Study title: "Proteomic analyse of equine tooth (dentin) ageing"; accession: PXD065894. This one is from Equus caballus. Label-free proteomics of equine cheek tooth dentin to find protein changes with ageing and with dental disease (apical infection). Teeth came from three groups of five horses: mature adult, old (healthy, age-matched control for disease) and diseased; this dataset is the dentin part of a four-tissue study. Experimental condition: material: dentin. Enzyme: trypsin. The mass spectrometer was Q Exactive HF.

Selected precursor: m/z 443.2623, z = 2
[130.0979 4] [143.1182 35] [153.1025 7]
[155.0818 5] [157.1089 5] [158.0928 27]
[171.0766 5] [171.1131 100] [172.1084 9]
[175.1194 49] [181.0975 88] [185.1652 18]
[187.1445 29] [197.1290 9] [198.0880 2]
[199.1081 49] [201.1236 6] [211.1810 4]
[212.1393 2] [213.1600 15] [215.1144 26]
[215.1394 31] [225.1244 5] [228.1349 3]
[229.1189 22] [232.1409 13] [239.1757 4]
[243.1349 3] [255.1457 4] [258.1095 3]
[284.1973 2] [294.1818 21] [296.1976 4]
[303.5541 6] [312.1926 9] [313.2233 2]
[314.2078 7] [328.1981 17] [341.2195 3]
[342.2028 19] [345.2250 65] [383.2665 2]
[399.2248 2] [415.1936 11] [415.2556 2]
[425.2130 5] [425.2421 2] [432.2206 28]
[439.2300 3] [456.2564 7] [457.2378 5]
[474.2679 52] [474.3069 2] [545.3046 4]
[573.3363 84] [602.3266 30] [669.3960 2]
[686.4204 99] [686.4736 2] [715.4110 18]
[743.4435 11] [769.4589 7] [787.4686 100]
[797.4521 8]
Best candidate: [+57.0215]-IIGADALR
How sure: strong
Mods: carbamidomethylation on the N-terminus
Formula: C38H68N12O12
Monoisotopic mass: 884.5080 Da
Cleavages seen: 5 of 7
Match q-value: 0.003
Source protein: KIAA1671 (KIAA1671, A0A9L0RSG3)
Location: 1194-1201
Neutral mass: 884.510 Da
Order taken from the database: D5-L7
Interpreted peaks:
| m/z | ion |
|---|---|
| 175.1194 | y1 +R |
| 474.2679 | y4 +DAL |
| 545.3046 | y5 +A |
| 602.3266 | y6 +G |
| 715.4110 | y7 +I |
| 171.1131 | b1 +[+57.0215]-I |
| 284.1973 | b2 +I |
| 341.2195 | b3 +G |
| 157.1089 | y1-H2O |
| 158.0928 | y1-NH3 |
| 456.2564 | y4-H2O |
| 457.2378 | y4-NH3 |
| 143.1182 | a1 |
| 313.2233 | a3 |
| 258.1095 | internal-ADA |